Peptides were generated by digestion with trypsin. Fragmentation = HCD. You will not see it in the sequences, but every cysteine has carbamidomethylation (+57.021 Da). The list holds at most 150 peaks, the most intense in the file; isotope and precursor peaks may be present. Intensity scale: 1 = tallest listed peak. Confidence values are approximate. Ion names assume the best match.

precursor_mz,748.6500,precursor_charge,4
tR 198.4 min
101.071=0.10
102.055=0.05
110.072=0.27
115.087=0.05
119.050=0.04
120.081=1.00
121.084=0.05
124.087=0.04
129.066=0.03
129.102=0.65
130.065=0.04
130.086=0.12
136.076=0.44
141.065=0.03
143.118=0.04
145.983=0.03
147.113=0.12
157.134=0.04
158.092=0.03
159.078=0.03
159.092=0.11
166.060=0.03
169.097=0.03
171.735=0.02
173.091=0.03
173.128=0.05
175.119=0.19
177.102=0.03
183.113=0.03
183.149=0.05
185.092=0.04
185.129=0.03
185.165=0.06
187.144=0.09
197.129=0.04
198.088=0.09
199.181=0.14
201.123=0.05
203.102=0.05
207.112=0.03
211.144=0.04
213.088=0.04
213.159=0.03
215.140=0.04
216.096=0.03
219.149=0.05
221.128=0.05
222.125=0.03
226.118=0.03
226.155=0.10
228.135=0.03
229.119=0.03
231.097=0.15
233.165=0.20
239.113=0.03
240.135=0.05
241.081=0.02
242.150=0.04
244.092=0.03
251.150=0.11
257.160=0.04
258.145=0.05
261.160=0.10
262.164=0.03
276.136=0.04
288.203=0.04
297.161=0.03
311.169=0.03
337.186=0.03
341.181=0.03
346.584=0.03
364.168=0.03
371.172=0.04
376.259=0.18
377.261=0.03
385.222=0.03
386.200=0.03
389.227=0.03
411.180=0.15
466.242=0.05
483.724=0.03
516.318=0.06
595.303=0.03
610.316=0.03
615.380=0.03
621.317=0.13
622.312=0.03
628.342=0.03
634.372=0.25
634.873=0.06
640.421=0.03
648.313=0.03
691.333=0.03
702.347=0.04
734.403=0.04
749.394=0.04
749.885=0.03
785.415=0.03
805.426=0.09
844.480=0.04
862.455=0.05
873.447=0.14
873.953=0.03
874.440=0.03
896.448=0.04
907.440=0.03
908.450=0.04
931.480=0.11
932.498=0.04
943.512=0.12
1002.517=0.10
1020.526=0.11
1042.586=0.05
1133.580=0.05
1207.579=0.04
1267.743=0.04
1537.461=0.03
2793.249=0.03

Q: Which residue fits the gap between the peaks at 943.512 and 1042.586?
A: Peak-to-peak difference 99.074; matches valine (V), residue mass 99.068.

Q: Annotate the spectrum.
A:
- Imm-F, 120.081
- y1-H2O, 129.102
- Imm-H, 110.072
- y11^2, 634.372
- b3, 411.180
- y15^2, 873.447
- b5, 621.317
- y1-NH3, 130.086
- y1, 147.113
- y8, 943.512
- b2, 251.150
- b9-H2O, 931.480
- b10, 1020.526
- b10-H2O, 1002.517
- Imm-Q, 101.071
- b7, 805.426
- int. AGS-H2O, 198.088
- y11^2 13C, 634.873
- y4, 516.318
- y2-NH3, 258.145
- Imm-E, 102.055
- Imm-F 13C, 121.084
- b8, 862.455
- y9, 1042.586
- b9-H2O^2, 466.242
- int. LAG, 242.150
- b6, 734.403
- int. CPL, 371.172
- y11, 1267.743
- y2-H2O, 257.160
- y15^2 13C, 873.953
- int. AGS, 216.096
- y3-NH3, 386.200
- y5, 615.380
- int. DPK, 341.181

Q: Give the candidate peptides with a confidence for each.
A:
- IHCPLLAGSALITFDDPKVAEQVLQQK (confidence 0.90)